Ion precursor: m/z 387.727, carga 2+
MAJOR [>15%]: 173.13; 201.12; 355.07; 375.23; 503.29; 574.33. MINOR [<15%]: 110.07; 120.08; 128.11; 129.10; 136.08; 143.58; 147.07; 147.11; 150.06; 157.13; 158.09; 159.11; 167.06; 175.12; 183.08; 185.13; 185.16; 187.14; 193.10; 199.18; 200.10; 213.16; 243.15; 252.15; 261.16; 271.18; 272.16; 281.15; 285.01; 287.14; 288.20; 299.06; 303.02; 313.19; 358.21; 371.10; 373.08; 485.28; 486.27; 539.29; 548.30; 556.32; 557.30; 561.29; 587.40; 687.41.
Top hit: SIAQSLR
Confidence: moderate
Alternative assignments: SLAQSLR, very weak
Annotated peaks, assuming the first:
a2	173.13
y5	574.33
b2	201.12
y4	503.29
y3	375.23
y1	175.12
internal-AQ	200.10
y4-NH3	486.27
y5-NH3	557.30
y3-NH3	358.21
y4-H2O	485.28
internal-IA	185.13
y2	288.20
b3	272.16
y1-NH3	158.09
y6	687.41
y4-H2O²⁺	243.15
internal-IA-CO	157.13
y2-NH3	271.18
internal-IAQ	313.19
internal-AQS	287.14
y5-H2O	556.32
y4²⁺	252.15

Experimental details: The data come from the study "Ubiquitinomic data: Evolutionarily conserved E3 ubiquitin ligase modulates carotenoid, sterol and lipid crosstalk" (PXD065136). Sample from Phaffia rhodozyma. Experimental condition: strain: CBS 6938; material: cells; time: 12 h culture; extract: K-ε-GG ubiquitin remnant peptide enrichment. Protease: trypsin. For these measurements the instrument was Q Exactive HF-X and fragmentation was done by HCD.